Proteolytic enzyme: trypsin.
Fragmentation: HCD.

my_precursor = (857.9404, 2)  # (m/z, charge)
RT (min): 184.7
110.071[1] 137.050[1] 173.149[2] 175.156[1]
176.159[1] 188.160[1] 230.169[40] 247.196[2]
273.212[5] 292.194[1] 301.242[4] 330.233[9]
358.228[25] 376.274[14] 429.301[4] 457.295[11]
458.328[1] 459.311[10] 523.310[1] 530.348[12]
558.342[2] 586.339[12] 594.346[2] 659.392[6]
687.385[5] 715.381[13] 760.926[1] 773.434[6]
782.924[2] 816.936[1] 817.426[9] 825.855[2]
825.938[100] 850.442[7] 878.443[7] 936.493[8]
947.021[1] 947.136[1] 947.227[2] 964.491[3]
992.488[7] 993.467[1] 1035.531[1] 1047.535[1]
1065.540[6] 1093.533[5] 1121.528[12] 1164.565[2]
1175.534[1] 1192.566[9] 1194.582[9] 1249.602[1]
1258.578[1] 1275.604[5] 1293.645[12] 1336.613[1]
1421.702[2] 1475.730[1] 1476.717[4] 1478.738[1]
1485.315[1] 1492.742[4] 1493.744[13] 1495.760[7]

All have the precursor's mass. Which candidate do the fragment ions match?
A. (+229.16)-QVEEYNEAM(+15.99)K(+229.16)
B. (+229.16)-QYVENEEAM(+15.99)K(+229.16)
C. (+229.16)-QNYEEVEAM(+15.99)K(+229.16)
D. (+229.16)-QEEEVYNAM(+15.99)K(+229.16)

Candidate A: (+229.16)-QVEEYNEAM(+15.99)K(+229.16).

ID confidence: 99%
Peak identities: y1 (376.274), y2 (523.310), y3 (594.346), y8 (1258.578), b1 (358.228), b2 (457.295), b3 (586.339), b4 (715.381), b5 (878.443), b6 (992.488), b7 (1121.528), b8 (1192.566), y2-64 (459.311), y3-64 (530.348), y4-64 (659.392), y5-64 (773.434), y6-64 (936.493), y7-64 (1065.540), y8-64 (1194.582), y9-64 (1293.645), b8-17 (1175.534), b9-64 (1275.604), a1 (330.233), a2 (429.301), a3 (558.342), a4 (687.385), a5 (850.442), a6 (964.491), a7 (1093.533), a8 (1164.565), precursor-64^2+ (825.938), whole tag (230.169)